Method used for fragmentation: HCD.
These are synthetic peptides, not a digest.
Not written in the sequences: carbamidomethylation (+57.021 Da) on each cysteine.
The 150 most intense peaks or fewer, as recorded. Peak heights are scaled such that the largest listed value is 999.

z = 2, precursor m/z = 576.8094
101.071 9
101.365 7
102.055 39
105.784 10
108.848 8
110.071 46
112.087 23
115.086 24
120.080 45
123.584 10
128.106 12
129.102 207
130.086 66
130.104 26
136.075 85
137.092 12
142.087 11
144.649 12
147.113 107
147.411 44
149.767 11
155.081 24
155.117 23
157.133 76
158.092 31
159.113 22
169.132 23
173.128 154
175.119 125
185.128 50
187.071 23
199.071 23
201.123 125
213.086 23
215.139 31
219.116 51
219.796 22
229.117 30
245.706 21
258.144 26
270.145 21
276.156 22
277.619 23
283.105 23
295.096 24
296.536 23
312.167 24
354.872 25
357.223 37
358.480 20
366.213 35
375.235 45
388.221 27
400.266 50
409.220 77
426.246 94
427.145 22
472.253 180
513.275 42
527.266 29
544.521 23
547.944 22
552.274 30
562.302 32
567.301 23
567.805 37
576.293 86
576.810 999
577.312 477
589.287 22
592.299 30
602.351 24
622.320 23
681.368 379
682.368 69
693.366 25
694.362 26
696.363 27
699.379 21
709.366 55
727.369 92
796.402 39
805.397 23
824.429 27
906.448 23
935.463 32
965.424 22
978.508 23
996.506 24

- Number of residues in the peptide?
  Residues: 11.

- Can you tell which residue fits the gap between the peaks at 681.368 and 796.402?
  gap=115.034; residue=aspartate (D); residue mass=115.027

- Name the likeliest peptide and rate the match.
  SLRDPASPPGR
Estimated confidence: almost certain
Close rivals: nothing close

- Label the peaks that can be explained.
  - 112.087: imm(R-NH3)
- 155.081: internal PG
- 158.092: y1-NH3
- 173.128: a2
- 175.119: y1
- 201.123: b2
- 213.086: internal DP
- 276.156: b5-H2O(2+)
- 312.167: y3-NH3
- 357.223: b3
- 409.220: y4-NH3
- 426.246: y4
- 472.253: b4
- 513.275: y5
- 552.274: b5-NH3
- 567.805: precursor-H2O(2+)
- 576.810: precursor(2+)
- 577.312: precursor(2+) iso1
- 622.320: b6-H2O
- 681.368: y7
- 682.368: y7 iso1
- 699.379: a7
- 709.366: b7-H2O
- 727.369: b7
- 796.402: y8
- 824.429: b8
- 935.463: y9-NH3
- 978.508: b10

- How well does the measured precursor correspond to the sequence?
  The theoretical m/z is 576.8096, which gives an error of -0.4 ppm.